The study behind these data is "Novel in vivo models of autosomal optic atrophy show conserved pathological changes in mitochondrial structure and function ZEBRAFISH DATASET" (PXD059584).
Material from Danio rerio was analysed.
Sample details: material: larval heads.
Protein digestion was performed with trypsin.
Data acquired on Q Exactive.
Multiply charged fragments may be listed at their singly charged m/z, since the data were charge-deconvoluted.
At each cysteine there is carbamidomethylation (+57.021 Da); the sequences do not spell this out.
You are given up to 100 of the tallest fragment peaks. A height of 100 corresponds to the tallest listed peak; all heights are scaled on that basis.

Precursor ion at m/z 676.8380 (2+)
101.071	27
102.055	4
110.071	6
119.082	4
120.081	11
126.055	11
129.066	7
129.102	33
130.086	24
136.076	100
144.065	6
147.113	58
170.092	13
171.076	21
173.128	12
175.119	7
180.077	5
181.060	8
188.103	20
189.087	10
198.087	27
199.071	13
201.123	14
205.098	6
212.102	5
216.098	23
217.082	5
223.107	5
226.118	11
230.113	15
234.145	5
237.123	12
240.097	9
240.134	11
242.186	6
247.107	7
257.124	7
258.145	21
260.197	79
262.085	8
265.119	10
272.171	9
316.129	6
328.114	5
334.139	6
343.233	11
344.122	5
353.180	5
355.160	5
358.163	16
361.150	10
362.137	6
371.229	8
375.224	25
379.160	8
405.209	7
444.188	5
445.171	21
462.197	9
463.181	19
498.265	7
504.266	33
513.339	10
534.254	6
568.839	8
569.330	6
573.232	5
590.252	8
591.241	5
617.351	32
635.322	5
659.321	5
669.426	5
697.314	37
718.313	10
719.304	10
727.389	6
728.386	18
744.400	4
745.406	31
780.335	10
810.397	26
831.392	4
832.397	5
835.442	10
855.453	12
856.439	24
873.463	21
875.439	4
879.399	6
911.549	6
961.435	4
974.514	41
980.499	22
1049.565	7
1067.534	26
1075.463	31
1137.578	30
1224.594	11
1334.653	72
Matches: {"QSYTQQIEDLK": "secure, 99%"}
PTMs: none; Chemical formula: C58H93N15O22; Theoretical neutral mass: 1351.6620 Da; Precursor mass error: -0.4 ppm; Intensity explained: 59%; Bonds covered: 9 of 10; Order not fixed by the main ion series: Q1-S2
Ions assigned: y1 147.113, y2 260.197, y3 375.224, y4 504.266, y5 617.351, y6 745.406, y7 873.463, y8 974.514, y9 1137.578, b2 216.098, b3 379.160, y1-H2O 129.102, y1-NH3 130.086, y2-H2O 242.186, y6-NH3 728.386, y7-H2O 855.453, y7-NH3 856.439, b2-H2O 198.087, b2-NH3 199.071, b3-H2O 361.150, b3-NH3 362.137, b4-H2O 462.197, b4-NH3 463.181, b5-H2O 590.252, b5-NH3 591.241, b6-H2O 718.313, b6-NH3 719.304, b7-H2O 831.392, b8-NH3 961.435, b9-H2O 1075.463, a1 101.071, a2 188.103, TQ-H2O internal 212.102, TQ internal 230.113, YT-CO internal 237.123, YT-H2O internal 247.107, QQ internal 257.124, YT internal 265.119, IED internal 358.163, immonium E 102.055, immonium Y 136.076